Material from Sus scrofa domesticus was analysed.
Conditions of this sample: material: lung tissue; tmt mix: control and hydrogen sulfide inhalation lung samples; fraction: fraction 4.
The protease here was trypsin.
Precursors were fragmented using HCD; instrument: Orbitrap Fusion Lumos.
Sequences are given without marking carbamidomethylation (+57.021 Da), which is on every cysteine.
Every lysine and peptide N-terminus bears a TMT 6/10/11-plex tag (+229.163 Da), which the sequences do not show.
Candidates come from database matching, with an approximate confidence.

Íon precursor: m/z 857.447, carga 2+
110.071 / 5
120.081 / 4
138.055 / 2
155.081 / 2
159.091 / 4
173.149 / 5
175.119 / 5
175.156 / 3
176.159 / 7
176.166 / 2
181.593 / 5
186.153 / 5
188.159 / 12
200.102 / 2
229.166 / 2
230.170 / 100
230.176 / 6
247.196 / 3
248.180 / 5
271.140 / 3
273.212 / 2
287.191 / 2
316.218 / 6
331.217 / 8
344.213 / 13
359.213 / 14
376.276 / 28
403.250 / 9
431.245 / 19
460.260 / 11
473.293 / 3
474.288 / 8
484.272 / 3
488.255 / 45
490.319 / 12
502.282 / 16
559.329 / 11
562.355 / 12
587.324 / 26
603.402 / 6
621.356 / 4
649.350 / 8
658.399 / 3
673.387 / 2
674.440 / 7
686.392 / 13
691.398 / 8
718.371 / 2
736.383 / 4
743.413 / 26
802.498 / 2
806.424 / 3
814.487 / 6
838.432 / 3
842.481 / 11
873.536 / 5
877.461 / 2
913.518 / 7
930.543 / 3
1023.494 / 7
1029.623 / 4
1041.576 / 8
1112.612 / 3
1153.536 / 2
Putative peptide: NSAFSTADEWK
Conf.: 0.99
Formula: C71[13C]8H118N16[15N]2O24 | Calculated mass: 1712.8775 Da | Observed mass: 1712.879 Da | Order taken from the database: none
Labelled peaks: {"cleaved tag": 230.170, "y1": 376.276, "b2": 431.245, "b3": 502.282, "b1": 344.213, "y2": 562.355, "a2": 403.250, "y3": 691.398, "a3": 474.288, "b4": 649.350, "b8": 1023.494, "a1": 316.218, "b5": 736.383, "imm. W": 159.091, "a4": 621.356, "imm. F": 120.081, "b3-18": 484.272, "y4": 806.424, "y5": 877.461, "b5-18": 718.371, "y3-18": 673.387}
Apparently also in the isolation window: EEVVGVAQAINK (2+, m/z 858.01): b2 488.255, y2 490.319, b3 587.324, y3 603.402, y4 674.440, b4 686.392, b5 743.413, y5 802.498, b6 842.481, y6 873.536, b7 913.518, y8 1029.623, b8 1041.576, b9 1112.612